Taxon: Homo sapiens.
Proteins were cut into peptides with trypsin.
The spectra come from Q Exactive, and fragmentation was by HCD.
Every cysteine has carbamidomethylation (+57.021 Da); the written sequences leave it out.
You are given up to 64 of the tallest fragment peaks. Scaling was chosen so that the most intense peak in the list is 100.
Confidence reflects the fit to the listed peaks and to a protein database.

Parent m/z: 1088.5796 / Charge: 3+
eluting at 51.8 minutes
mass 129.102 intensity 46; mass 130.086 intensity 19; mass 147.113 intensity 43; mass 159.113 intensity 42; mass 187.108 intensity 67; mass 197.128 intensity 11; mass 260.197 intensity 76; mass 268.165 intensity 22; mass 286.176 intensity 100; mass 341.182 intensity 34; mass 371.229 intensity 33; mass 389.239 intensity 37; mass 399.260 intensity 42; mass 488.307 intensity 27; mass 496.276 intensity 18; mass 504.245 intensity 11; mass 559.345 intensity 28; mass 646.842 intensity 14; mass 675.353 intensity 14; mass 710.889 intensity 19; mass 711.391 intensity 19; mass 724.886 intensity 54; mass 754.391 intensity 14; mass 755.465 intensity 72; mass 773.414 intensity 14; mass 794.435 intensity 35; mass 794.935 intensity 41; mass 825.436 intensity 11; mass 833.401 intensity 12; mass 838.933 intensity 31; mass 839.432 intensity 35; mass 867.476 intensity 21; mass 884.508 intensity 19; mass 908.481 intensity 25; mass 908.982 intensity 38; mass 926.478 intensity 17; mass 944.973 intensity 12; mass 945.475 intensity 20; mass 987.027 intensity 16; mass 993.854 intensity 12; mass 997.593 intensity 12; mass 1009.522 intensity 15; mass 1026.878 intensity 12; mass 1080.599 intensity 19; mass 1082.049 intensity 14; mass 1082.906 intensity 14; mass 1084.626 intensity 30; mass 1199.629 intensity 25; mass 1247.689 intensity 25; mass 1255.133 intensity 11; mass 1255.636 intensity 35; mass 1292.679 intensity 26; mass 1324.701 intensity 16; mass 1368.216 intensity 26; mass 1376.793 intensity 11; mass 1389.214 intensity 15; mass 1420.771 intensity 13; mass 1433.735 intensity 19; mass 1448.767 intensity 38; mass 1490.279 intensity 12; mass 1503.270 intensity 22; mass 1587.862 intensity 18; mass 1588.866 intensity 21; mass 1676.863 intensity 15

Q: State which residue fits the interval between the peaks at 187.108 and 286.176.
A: For a gap of 99.068, the match is valine (V), with residue mass 99.068.

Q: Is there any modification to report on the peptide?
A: No modifications to list.

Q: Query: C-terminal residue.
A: Lysine, symbol K.

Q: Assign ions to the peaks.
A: 147.11 -> y1; 260.20 -> y2; 389.24 -> y3; 488.31 -> y4; 559.35 -> y5; 755.47 -> y7; 884.51 -> y8; 997.59 -> y9; 1084.63 -> y10; 1247.69 -> y11; 1587.86 -> y14; 794.44 -> y14(2+); 908.48 -> y16(2+); 187.11 -> b2; 286.18 -> b3; 399.26 -> b4; 754.39 -> b7; 867.48 -> b8; 1080.60 -> b10; 1292.68 -> b12; 646.84 -> b12(2+); 675.35 -> b13(2+); 1448.77 -> b14; 724.89 -> b14(2+); 773.41 -> b15(2+); 1676.86 -> b16; 838.93 -> b16(2+); 944.97 -> b18(2+); 1255.13 -> b23(2+); 129.10 -> y1-H2O; 130.09 -> y1-NH3; 371.23 -> y3-H2O; 268.17 -> b3-H2O; 1082.05 -> b20-NH3(2+); 159.11 -> a2; 1420.77 -> a14; 1082.91 -> precursor-NH3(3+); 197.13 -> internal-VP; 341.18 -> internal-PDK; 496.28 -> internal-PVAVE; 504.25 -> internal-PDKY; 794.94 -> y14(2+) 13C; 839.43 -> b16(2+) 13C; 908.98 -> y16(2+) 13C; 945.48 -> b18(2+) 13C; 1588.87 -> y14 13C

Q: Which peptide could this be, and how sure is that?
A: SVVLMSHLGRPDGVPMPDKYSLEPVAVELK
Est. probability: 99%

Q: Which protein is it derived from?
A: Phosphoglycerate kinase 1 (PGK1, P00558), residues 57 to 86.

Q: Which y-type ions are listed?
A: y1, y2, y3, y4, y5, y7, y8, y9, y10, y11, y14 and y16.